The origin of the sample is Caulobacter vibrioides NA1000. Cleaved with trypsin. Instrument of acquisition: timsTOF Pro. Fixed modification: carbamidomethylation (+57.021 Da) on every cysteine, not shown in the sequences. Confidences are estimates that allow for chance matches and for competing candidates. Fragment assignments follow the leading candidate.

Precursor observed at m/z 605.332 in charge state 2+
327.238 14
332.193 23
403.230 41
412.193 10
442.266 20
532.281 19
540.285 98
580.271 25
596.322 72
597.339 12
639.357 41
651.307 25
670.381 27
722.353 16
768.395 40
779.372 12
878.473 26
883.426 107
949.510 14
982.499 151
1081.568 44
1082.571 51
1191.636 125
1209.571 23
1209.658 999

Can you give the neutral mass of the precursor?
1208.649 Da, where the mass equals 2 times (m/z − 1.00728).

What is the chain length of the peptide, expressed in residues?
12 residues in total.

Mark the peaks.
b3 at 327.238, y4 at 332.193, y5 at 403.230, b4 at 442.266, b11^2 at 532.281, y6 at 540.285, p-H2O^2 at 596.322, y7 at 639.357, b6 at 670.381, y8 at 768.395, b8 at 878.473, y9 at 883.426, b9 at 949.510, y10 at 982.499, y11 at 1081.568, y11 M+1 at 1082.571, p at 1209.658

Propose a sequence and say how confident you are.
KVVDEVHAAGGK
Reliability: 99%